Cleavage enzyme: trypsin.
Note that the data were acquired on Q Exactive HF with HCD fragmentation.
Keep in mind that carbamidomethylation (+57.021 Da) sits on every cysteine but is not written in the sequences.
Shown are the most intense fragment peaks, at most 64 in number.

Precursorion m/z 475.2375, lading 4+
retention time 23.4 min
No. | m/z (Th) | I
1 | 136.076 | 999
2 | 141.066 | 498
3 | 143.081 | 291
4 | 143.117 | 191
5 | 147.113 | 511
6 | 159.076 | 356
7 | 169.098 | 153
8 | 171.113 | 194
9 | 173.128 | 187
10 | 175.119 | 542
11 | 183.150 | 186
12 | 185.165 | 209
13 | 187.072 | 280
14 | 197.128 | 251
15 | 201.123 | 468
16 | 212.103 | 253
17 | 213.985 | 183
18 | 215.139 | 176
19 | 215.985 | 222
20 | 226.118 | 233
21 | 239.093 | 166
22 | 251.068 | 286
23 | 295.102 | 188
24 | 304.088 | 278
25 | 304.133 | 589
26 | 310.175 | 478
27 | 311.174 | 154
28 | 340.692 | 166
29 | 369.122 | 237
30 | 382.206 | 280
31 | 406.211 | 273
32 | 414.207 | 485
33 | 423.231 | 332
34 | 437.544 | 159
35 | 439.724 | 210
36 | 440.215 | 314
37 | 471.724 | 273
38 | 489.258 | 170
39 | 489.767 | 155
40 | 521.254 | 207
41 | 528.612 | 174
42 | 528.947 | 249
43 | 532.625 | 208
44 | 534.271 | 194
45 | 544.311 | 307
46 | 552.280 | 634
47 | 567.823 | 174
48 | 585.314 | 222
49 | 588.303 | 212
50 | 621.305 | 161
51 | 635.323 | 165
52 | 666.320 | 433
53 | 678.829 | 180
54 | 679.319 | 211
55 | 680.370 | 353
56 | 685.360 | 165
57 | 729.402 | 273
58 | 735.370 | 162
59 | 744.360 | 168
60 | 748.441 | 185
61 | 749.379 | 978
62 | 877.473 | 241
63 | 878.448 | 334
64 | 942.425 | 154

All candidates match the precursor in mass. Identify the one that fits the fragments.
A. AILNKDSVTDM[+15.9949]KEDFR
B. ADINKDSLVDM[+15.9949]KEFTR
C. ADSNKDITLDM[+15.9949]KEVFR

Pick B, ADINKDSLVDM[+15.9949]KEFTR.

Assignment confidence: very high
Identified fragments: 175.119 = y1; 423.231 = y3; 552.280 = y4; 680.370 = y5; 340.692 = y5++; 414.207 = y6++; 942.425 = y7; 471.724 = y7++; 521.254 = y8++; 621.305 = y10++; 678.829 = y11++; 187.072 = b2; 744.360 = b7; 406.211 = y3-NH3; 534.271 = y4-H2O; 382.206 = y6-CH4SO++; 439.724 = y7-CH4SO++; 489.258 = y8-CH4SO++; 159.076 = a2